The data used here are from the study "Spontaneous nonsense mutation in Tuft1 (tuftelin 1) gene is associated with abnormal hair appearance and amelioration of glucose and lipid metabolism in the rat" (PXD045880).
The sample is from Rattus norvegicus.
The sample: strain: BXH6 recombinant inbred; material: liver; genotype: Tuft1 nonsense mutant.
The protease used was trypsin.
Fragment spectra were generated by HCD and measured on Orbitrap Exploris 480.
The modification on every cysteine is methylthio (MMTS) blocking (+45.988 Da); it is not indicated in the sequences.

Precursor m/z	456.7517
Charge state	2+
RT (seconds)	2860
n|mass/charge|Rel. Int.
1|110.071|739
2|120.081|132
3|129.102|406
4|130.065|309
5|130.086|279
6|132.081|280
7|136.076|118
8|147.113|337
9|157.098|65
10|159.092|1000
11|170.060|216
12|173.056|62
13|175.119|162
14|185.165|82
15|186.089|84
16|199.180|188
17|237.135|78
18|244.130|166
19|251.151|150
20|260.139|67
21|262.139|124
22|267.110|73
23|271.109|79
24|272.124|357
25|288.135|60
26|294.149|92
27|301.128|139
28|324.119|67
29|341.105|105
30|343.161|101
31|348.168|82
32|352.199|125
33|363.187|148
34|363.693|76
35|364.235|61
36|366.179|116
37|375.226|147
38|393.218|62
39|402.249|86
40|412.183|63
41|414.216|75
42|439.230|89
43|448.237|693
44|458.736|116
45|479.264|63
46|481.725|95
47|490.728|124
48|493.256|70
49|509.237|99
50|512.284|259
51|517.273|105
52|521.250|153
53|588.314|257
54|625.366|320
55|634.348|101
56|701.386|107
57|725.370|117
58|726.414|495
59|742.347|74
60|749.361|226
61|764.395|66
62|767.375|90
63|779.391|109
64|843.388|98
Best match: WTLHLDK, firm
Elemental formula: C43H65N11O11
Intensity explained: 51%
Protein match: Receptor (chemosensory) transporter protein 4 (Rtp4, A0ABK0KWB4)
Protein's organism: Rattus norvegicus
Neutral mass: 911.489 Da
Fragment assignments:
110.071	imm. H
129.102	y1-H2O
130.086	y1-NH3
147.113	y1
159.092	imm. W
244.130	y2-H2O
251.151	internal LH
260.139	a2
262.139	y2
288.135	b2
352.199	internal TLH
364.235	internal LHL
366.179	internal HLD
375.226	y3
448.237	p-NH3^2
479.264	internal LHLD
512.284	y4
625.366	y5
726.414	y6